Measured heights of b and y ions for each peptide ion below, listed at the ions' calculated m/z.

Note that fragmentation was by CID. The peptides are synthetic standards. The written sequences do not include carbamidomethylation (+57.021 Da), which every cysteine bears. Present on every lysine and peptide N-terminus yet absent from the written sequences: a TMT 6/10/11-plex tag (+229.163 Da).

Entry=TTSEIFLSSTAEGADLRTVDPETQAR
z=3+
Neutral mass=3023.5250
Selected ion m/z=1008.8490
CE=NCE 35
|mz|int|assignment|
|:-:|:-:|:-:|
|475.262|0.050|y4|
|586.805|0.030|y10++|
|643.347|0.140|y11++|
|648.340|0.050|b4|
|700.860|0.010|y12++|
|701.358|0.590|y6|
|761.424|0.040|b5|
|764.889|0.020|y14++|
|816.385|0.010|y7|
|829.411|0.020|y15++|
|864.929|0.010|y16++|
|908.493|0.050|b6|
|915.453|0.010|y8|
|958.969|0.020|y18++|
|1016.501|0.010|y9|
|1021.577|0.030|b7|
|1105.081|0.010|b19++|
|1108.609|0.020|b8|
|1132.561|0.020|y21++|
|1162.595|1.000|b20++|
|1189.103|0.010|y22++|
|1275.642|0.030|b22++|
|1285.686|0.010|y11|
|1347.664|0.010|y25++|
|1425.714|0.020|b25++|
|1496.768|0.030|b12|
|1739.854|0.070|b15|

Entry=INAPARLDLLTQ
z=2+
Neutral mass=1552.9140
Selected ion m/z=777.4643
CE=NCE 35
|mz|int|assignment|
|:-:|:-:|:-:|
|248.124|0.030|y2|
|343.254|0.100|b1|
|361.208|0.010|y3|
|426.766|0.040|b6++|
|429.756|0.030|y7++|
|457.297|0.110|b2|
|474.292|0.040|y4|
|483.308|0.020|b7++|
|528.334|0.170|b3|
|540.822|1.000|b8++|
|549.319|0.010|y10++|
|597.364|0.160|b9++|
|606.341|0.020|y11++|
|625.387|0.040|b4|
|653.906|0.450|b10++|
|696.424|0.160|b5|
|702.403|0.030|y6|
|704.430|0.660|b11++|
|852.525|0.030|b6|
|858.504|0.030|y7|
|929.541|0.030|y8|
|1026.594|0.210|y9|
|1080.636|0.080|b8|
|1097.631|0.090|y10|
|1193.720|0.070|b9|
|1211.674|0.210|y11|
|1306.804|0.150|b10|
|1407.852|0.040|b11|

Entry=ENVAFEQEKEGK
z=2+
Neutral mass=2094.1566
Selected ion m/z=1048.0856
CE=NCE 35
|mz|int|assignment|
|:-:|:-:|:-:|
|359.213|0.100|b1|
|376.276|0.050|y1|
|433.297|0.250|y2|
|473.256|0.250|b2|
|562.340|0.110|y3|
|572.324|0.300|b3|
|588.853|0.050|y6++|
|643.361|0.440|b4|
|653.374|0.030|y7++|
|726.909|0.110|y8++|
|762.427|0.260|y9++|
|767.419|0.050|b9++|
|790.430|0.230|b5|
|811.961|0.100|y10++|
|831.941|0.270|b10++|
|860.451|0.210|b11++|
|868.983|0.510|y11++|
|919.598|1.000|y4|
|1048.640|0.010|y5|
|1176.699|0.630|y6|
|1305.741|0.310|y7|
|1452.810|0.290|y8|
|1523.847|0.400|y9|
|1533.831|0.100|b9|
|1622.915|0.070|y10|
|1662.874|0.270|b10|
|1719.895|0.050|b11|
|1736.958|0.140|y11|

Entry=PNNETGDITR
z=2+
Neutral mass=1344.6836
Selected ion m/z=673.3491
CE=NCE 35
|mz|int|assignment|
|:-:|:-:|:-:|
|276.167|0.020|y2|
|331.677|0.010|y6++|
|389.251|0.550|y3|
|396.198|0.010|y7++|
|441.266|0.050|b2|
|453.220|0.010|y8++|
|504.278|0.030|y4|
|510.241|0.010|y9++|
|555.309|0.200|b3|
|561.299|0.040|y5|
|662.347|0.140|y6|
|684.351|0.180|b4|
|785.399|0.050|b5|
|791.389|0.140|y7|
|842.421|0.040|b6|
|905.432|0.060|y8|
|957.448|1.000|b7|
|1019.475|0.040|y9|
|1070.532|0.130|b8|
|1171.579|0.170|b9|

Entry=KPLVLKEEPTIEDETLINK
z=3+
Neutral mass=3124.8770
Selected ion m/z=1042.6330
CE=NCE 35
|mz|int|assignment|
|:-:|:-:|:-:|
|376.276|0.133|y1|
|409.271|0.017|y5++|
|448.820|0.033|b4++|
|473.792|0.017|y6++|
|490.319|0.133|y2|
|505.362|0.033|b5++|
|587.428|0.333|b1|
|603.403|0.117|y3|
|684.481|0.167|b2|
|716.487|0.083|y4|
|748.513|0.300|b7++|
|751.419|0.033|y11++|
|797.565|0.033|b3|
|813.034|0.767|b8++|
|815.940|0.033|y12++|
|817.534|0.150|y5|
|861.560|0.050|b9++|
|880.462|0.083|y13++|
|896.633|0.100|b4|
|912.084|0.183|b10++|
|946.577|0.367|y6|
|968.626|0.200|b11++|
|1009.717|1.000|b5|
|1033.147|0.417|b12++|
|1059.091|0.033|y14++|
|1061.604|0.117|y7|
|1090.661|0.317|b13++|
|1115.633|0.100|y15++|
|1155.182|0.167|b14++|
|1165.167|0.033|y16++|
|1190.647|0.133|y8|
|1205.706|0.050|b15++|
|1221.709|0.050|y17++|
|1262.248|0.217|b16++|
|1270.235|0.683|y18++|
|1303.731|0.083|y9|
|1318.790|0.283|b17++|
|1366.975|0.067|b6|
|1375.812|0.233|b18++|
|1404.778|0.050|y10|
|1496.018|0.050|b7|
|1501.831|0.383|y11|
|1625.061|0.050|b8|
|1630.874|0.100|y12|
|1759.916|0.050|y13|

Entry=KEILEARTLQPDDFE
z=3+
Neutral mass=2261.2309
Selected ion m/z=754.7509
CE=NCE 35
|mz|int|assignment|
|:-:|:-:|:-:|
|295.129|0.029|y2|
|358.739|0.072|b2++|
|415.281|0.058|b3++|
|471.823|0.072|b4++|
|536.344|0.072|b5++|
|571.863|0.029|b6++|
|587.428|0.014|b1|
|622.235|0.203|y5|
|649.913|0.043|b7++|
|700.437|0.058|b8++|
|716.471|0.014|b2|
|756.979|0.029|b9++|
|821.009|1.000|b10++|
|927.048|0.116|b12++|
|984.562|0.348|b13++|
|1058.096|0.101|b14++|
|1071.681|0.029|b5|
|1191.564|0.029|y10|
|1433.691|0.014|y12|

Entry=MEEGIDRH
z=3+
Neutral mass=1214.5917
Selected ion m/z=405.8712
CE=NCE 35
|mz|int|assignment|
|:-:|:-:|:-:|
|156.077|0.291|y1|
|156.593|0.036|y2++|
|214.106|0.055|y3++|
|270.648|0.164|y4++|
|299.159|0.491|y5++|
|312.178|0.218|y2|
|361.211|0.255|b1|
|363.680|0.164|y6++|
|427.205|1.000|y3|
|428.201|0.200|y7++|
|490.253|0.491|b2|
|530.768|0.709|b7++|
|540.289|0.327|y4|
|597.310|0.236|y5|
|619.296|0.291|b3|
|676.317|0.600|b4|
|789.401|0.018|b5|
|904.428|0.055|b6|

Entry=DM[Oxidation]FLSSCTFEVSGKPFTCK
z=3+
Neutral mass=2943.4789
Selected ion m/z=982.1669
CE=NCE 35
|mz|int|assignment|
|:-:|:-:|:-:|
|345.197|0.220|b1|
|376.276|0.130|y1|
|441.241|0.010|y5++|
|492.233|0.030|b2|
|536.306|0.060|y2|
|619.870|0.080|y6++|
|637.354|0.100|y3|
|639.301|0.060|b3|
|648.381|0.170|y7++|
|691.897|0.190|y8++|
|741.431|0.320|y9++|
|752.385|0.080|b4|
|784.422|0.060|y4|
|805.952|0.070|y10++|
|839.417|0.050|b5|
|879.487|0.130|y11++|
|881.475|1.000|y5|
|926.449|0.060|b6|
|930.010|0.170|y12++|
|1010.026|0.070|y13++|
|1032.513|0.650|b14++|
|1053.542|0.140|y14++|
|1081.039|0.020|b15++|
|1086.480|0.020|b7|
|1097.058|0.260|y15++|
|1153.600|0.110|y16++|
|1154.573|0.080|b16++|
|1187.527|0.240|b8|
|1205.097|0.020|b17++|
|1227.134|0.090|y17++|
|1238.733|0.040|y6|
|1285.113|0.050|b18++|
|1295.755|0.140|y7|
|1300.652|0.280|y18++|
|1334.596|0.030|b9|
|1382.787|0.150|y8|
|1463.638|0.080|b10|
|1481.855|0.040|y9|
|1562.707|0.040|b11|
|1610.898|0.020|y10|
|1649.739|0.030|b12|
|1706.760|0.010|b13|

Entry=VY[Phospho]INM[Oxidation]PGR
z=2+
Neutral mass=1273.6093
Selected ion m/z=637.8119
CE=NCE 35
|mz|int|assignment|
|:-:|:-:|:-:|
|232.140|0.030|y2|
|329.239|0.930|b1|
|352.181|0.010|y6++|
|473.696|0.070|y7++|
|476.229|0.110|y4|
|572.268|0.090|b2|
|590.271|0.120|y5|
|685.352|0.100|b3|
|703.356|0.050|y6|
|799.395|0.350|b4|
|946.431|1.000|b5|
|1043.483|0.020|b6|
|1100.505|0.140|b7|

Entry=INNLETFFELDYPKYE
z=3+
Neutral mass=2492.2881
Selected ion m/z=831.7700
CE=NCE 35
|mz|int|assignment|
|:-:|:-:|:-:|
|311.124|0.010|y2|
|343.254|0.040|b1|
|383.221|0.050|y4++|
|457.297|0.020|b2|
|464.753|0.070|y5++|
|522.266|0.170|y6++|
|571.340|0.020|b3|
|643.329|0.020|y8++|
|668.382|0.090|y3|
|684.424|0.060|b4|
|716.864|0.040|y9++|
|765.434|1.000|y4|
|790.398|0.040|y10++|
|813.467|0.190|b5|
|905.443|0.040|y12++|
|914.514|0.110|b6|
|928.498|0.180|y5|
|1019.006|0.010|y14++|
|1043.525|0.130|y6|
|1061.583|0.260|b7|
|1076.028|0.020|y15++|
|1092.093|0.120|b14++|
|1156.609|0.040|y7|
|1173.625|0.010|b15++|
|1208.651|0.080|b8|
|1285.651|0.010|y8|
|1337.694|0.210|b9|
|1565.805|0.030|b11|

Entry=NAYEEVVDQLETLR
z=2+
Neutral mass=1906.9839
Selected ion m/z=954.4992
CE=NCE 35
|mz|int|assignment|
|:-:|:-:|:-:|
|344.213|0.170|b1|
|389.251|0.090|y3|
|415.250|0.170|b2|
|437.735|0.030|y7++|
|487.269|0.010|y8++|
|518.293|0.060|y4|
|536.803|0.010|y9++|
|578.314|0.250|b3|
|601.325|0.020|y10++|
|631.377|0.070|y5|
|707.356|0.300|b4|
|747.378|0.020|y12++|
|759.436|1.000|y6|
|782.896|0.010|y13++|
|836.399|0.450|b5|
|874.463|0.230|y7|
|935.467|0.450|b6|
|973.531|0.190|y8|
|1034.536|0.250|b7|
|1072.600|0.280|y9|
|1149.562|0.880|b8|
|1201.642|0.260|y10|
|1277.621|0.100|b9|
|1330.685|0.210|y11|
|1390.705|0.060|b10|
|1493.748|0.150|y12|
|1519.748|0.090|b11|
|1564.785|0.150|y13|
|1620.795|0.030|b12|
|1733.880|0.060|b13|